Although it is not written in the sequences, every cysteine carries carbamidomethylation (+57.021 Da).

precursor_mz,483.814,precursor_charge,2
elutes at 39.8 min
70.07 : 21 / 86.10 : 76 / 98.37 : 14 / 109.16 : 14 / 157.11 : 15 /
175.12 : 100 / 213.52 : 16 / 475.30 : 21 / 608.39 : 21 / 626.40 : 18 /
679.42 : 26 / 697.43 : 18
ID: RLAPVAALR [99%]
Modifications: none | Calculated monoisotopic mass: 965.6134 Da | Share of listed intensity explained: 88% | Cleavages seen: 5 of 8 | Neutral mass: 965.613 Da | Residues whose order the peaks leave open: R1-L2, P4-A6
Annotated peaks:
70.07 : 21 <Imm-P> / 86.10 : 76 <Imm-L/I> / 98.37 : 14 <unassigned> / 109.16 : 14 <unassigned> / 157.11 : 15 <y1-H2O+> /
175.12 : 100 <y1+> / 213.52 : 16 <unassigned> / 475.30 : 21 <precursor-NH3++> / 608.39 : 21 <b6+> / 626.40 : 18 <y6+> /
679.42 : 26 <b7+> / 697.43 : 18 <y7+>

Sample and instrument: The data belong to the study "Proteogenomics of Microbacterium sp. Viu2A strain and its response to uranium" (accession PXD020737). The sample analysed here came from Microbacterium sp. Sample details: strain: Viu2A. The digestion used trypsin. The mass spectrometer used for acquisition was Q Exactive HF.